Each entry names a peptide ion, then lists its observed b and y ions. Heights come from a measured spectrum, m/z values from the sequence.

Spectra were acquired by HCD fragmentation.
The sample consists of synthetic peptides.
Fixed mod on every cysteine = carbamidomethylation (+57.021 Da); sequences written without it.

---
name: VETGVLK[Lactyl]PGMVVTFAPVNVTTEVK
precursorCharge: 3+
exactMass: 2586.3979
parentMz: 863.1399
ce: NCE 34
mz_values: [147.113,229.118,246.181,330.166,375.224,387.187,400.232,476.271,477.269,486.256,493.779,529.298,542.789,577.319,592.323,599.340,676.388,790.430,799.456,889.499,953.530,956.516,986.552,1056.574,1057.589,1084.571,1183.639,1204.657,1282.708,1305.705,1383.755,1404.773,1503.842,1788.956]
intensity_values: [5,16,8,3,3,8,2,6,5,9,16,3,2,17,1,11,7,23,31,9,8,2,100,2,33,12,9,20,1,22,1,11,2,2]
ann: ["y1+","b2+","y2+","b3+","y3+","b4+","b7++","y4+","b9++","b5+","y9++","y10++","b10++","y5+","b11++","b6+","y6+","y7+","b7+","y8+","b9+","b18++","y9+","b20++","y10+","b10+","b11+","y11+","b12+","y12+","b13+","y13+","y14+","y17+"]

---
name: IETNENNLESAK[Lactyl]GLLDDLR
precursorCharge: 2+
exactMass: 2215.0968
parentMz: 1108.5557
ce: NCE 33
mz_values: [175.119,243.134,288.203,344.182,403.230,518.257,631.341,744.425,801.446,815.353,1001.563,1072.600,1159.632,1288.674,1401.758,1515.801,1629.844]
intensity_values: [35,20,100,5,13,17,15,6,45,8,19,8,42,23,9,9,5]
ann: ["y1+","b2+","y2+","b3+","y3+","y4+","y5+","y6+","y7+","b7+","y8+","y9+","y10+","y11+","y12+","y13+","y14+"]

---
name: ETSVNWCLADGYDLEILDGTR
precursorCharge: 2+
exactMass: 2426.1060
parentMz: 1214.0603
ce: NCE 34
mz_values: [175.119,231.098,333.188,448.215,561.299,674.383,717.320,916.510,1251.622,1366.649,1437.686,1550.770,1710.800]
intensity_values: [34,5,100,20,11,18,6,28,50,24,22,16,14]
ann: ["y1+","b2+","y3+","y4+","y5+","y6+","b6+","y8+","y11+","y12+","y13+","y14+","y15+"]

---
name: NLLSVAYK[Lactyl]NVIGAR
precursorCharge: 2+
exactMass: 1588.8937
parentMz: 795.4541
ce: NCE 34
mz_values: [175.119,228.134,246.156,303.178,341.218,416.262,428.250,496.780,515.330,527.319,598.356,629.373,761.419,829.489,992.552,1063.589,1162.658,1174.647,1249.690,1344.752,1362.774]
intensity_values: [18,52,3,22,32,12,7,1,5,1,2,21,1,30,56,100,33,1,94,2,33]
ann: ["y1+","b2+","y2+","y3+","b3+","y4+","b4+","y8++","y5+","b5+","b6+","y6+","b7+","y7+","y8+","y9+","y10+","b10+","y11+","b12+","y12+"]

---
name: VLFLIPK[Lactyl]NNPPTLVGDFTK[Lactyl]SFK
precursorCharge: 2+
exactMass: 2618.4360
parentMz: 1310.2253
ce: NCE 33
mz_values: [147.113,213.160,294.181,360.228,381.213,473.312,581.329,586.396,682.377,754.903,829.445,944.472,1001.494,1017.531,1100.562,1213.646,1314.694,1411.747,1508.800,1622.842,1736.885]
intensity_values: [3,49,4,100,9,34,5,3,6,13,15,3,31,9,14,6,4,19,68,7,4]
ann: ["y1+","b2+","y2+","b3+","y3+","b4+","y4+","b5+","y5+","y13++","y6+","y7+","y8+","y17++","y9+","y10+","y11+","y12+","y13+","y14+","y15+"]

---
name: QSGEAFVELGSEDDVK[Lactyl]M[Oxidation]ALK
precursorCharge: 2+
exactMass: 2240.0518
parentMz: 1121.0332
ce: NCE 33
mz_values: [147.113,216.098,260.197,273.119,331.234,402.162,473.199,478.269,620.267,678.385,719.336,777.454,848.378,892.481,961.463,1007.508,1136.550,1223.582,1280.604,1393.688,1522.730,1621.799,1768.867,1839.904]
intensity_values: [13,25,18,10,28,22,26,41,26,52,6,26,8,22,5,14,14,25,100,41,48,26,10,6]
ann: ["y1+","b2+","y2+","b3+","y3+","b4+","b5+","y4+","b6+","y5+","b7+","y6+","b8+","y7+","b9+","y8+","y9+","y10+","y11+","y12+","y13+","y14+","y15+","y16+"]

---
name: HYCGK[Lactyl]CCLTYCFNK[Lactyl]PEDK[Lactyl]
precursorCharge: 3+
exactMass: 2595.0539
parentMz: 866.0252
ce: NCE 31
mz_values: [110.071,219.134,301.130,334.161,359.652,461.160,463.203,518.182,519.683,560.256,626.749,672.792,718.298,723.316,760.372,779.858,874.415,939.889,1021.484,1148.473,1718.740]
intensity_values: [9,34,8,40,1,1,4,2,2,100,1,1,1,2,10,1,1,1,1,1,1]
ann: ["y1++","y1+","b2+","y2+","b5++","b3+","y3+","b4+","b7++","y4+","b9++","y9++","b5+","y10++","y5+","y11++","y6+","y13++","y7+","y16++","y12+"]

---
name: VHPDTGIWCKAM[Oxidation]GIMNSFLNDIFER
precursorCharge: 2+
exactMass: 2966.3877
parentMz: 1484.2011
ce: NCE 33
mz_values: [175.119,451.230,564.314,679.341,793.384]
intensity_values: [64,35,100,18,26]
ann: ["y1+","y3+","y4+","y5+","y6+"]

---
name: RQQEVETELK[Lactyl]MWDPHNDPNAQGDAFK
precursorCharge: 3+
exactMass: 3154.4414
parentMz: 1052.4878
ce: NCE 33
mz_values: [147.113,294.181,365.218,537.267,542.268,641.337,657.297,665.325,705.823,736.362,770.379,871.427,947.458,990.468,1000.469,1062.485,1113.553,1176.528,1313.670,1410.640,1444.710,1630.789,1745.816]
intensity_values: [34,30,25,21,13,11,14,7,33,8,26,14,89,7,52,14,37,30,32,24,23,7,100]
ann: ["y1+","y2+","y3+","y5+","b4+","b5+","y12++","y6+","y13++","y7+","b6+","b7+","y9+","b15++","b8+","y10+","b9+","y11+","b10+","y13+","b11+","b12+","b13+"]

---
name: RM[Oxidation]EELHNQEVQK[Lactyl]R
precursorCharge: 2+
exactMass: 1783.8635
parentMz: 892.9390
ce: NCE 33
mz_values: [175.119,375.235,555.786,602.362,676.849,731.405,805.883,859.463,973.506,1110.565,1183.516,1223.649,1282.584,1352.692,1481.734,1628.770]
intensity_values: [100,14,16,64,11,18,11,23,40,38,14,72,11,34,11,12]
ann: ["y1+","y2+","y8++","y4+","y10++","y5+","b12++","y6+","y7+","y8+","b9+","y9+","b10+","y10+","y11+","y12+"]

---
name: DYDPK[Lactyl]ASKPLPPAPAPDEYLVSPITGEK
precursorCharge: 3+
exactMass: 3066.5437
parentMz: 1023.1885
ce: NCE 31
mz_values: [147.113,276.155,279.098,333.177,394.124,491.177,618.330,642.827,644.361,691.293,724.369,726.872,731.393,759.888,762.330,808.414,830.462,940.986,943.546,977.457,981.478,997.528,1106.609,1110.102,1119.552,1153.618,1187.594,1189.136,1212.602,1235.652,1284.647,1289.194,1317.671,1337.721,1350.679,1447.731,1452.737,1518.769,1615.821,1620.827,1686.859,1783.911]
intensity_values: [38,14,53,14,17,3,2,10,44,5,42,25,100,9,27,61,53,75,20,6,2,1,36,13,4,17,29,18,2,15,19,7,18,19,9,64,23,7,22,23,8,18]
ann: ["y1+","y2+","b2+","y3+","b3+","b4+","y11++","b11++","y6+","b5+","y13++","b13++","y7+","y14++","b6+","y15++","y8+","y18++","y9+","b8+","b18++","y19++","y10+","y21++","b20++","y22++","b10+","y23++","b22++","y11+","b11+","y24++","b24++","y25++","y12+","y13+","b13+","y14+","y15+","b15+","y16+","y17+"]

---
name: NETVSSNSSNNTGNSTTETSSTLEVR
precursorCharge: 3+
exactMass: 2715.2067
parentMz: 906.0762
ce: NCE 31
mz_values: [175.119,244.093,274.187,345.140,403.230,444.209,446.740,516.314,531.241,617.362,704.394,791.426,791.881,819.348,848.903,892.473,905.924,1021.516,1122.564,1223.611,1301.589,1310.643,1424.686,1481.708]
intensity_values: [44,81,25,43,42,14,1,8,14,17,39,48,9,3,13,98,100,40,62,28,2,15,2,1]
ann: ["y1+","b2+","y2+","b3+","y3+","b4+","y8++","y4+","b5+","y5+","y6+","y7+","y15++","b8+","y16++","y8+","y17++","y9+","y10+","y11+","y25++","y12+","y13+","y14+"]

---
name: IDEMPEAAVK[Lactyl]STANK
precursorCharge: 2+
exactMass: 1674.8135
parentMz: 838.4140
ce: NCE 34
mz_values: [147.113,229.118,261.156,332.193,358.161,433.241,489.201,520.273,594.317,659.837,720.389,819.457,890.494,961.531,1090.574,1187.627,1318.667,1447.710,1562.737]
intensity_values: [8,84,9,5,92,11,5,22,19,2,29,17,16,19,11,100,4,2,2]
ann: ["y1+","b2+","y2+","y3+","b3+","y4+","b4+","y5+","y11++","y12++","y6+","y7+","y8+","y9+","y10+","y11+","y12+","y13+","y14+"]